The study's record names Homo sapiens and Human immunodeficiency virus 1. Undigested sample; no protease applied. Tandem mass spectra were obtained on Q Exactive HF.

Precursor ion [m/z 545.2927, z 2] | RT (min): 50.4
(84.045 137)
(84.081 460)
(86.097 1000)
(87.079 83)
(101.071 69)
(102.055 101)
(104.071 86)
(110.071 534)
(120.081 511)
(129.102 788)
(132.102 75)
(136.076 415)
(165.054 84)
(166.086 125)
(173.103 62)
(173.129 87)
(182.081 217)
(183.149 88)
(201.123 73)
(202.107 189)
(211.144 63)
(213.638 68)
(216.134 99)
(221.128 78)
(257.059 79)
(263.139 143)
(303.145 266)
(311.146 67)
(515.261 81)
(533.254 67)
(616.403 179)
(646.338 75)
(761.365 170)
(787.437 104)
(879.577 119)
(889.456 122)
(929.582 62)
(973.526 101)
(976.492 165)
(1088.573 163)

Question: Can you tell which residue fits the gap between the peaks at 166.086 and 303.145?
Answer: The peaks are 137.059 apart, matching histidine (H) with residue mass 137.059.

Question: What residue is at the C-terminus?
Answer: Phenylalanine [F].

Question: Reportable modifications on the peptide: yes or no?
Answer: No modifications to list.

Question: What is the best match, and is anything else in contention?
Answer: LSKDIMVHF
Estimated confidence: firm, 99%

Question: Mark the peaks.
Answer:
mz,ion
84.08,imm. K-NH3
86.10,imm. L/I
110.07,imm. H
120.08,imm. F
166.09,y1
173.13,a2
201.12,b2
216.13,SK internal
303.15,y2
533.25,y4
646.34,y5
761.37,y6
787.44,b7
889.46,y7
976.49,y8

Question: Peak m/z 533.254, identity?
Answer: The ion observed at m/z 533.254 is y4. It represents the last 4 residues (MVHF), charge 1+.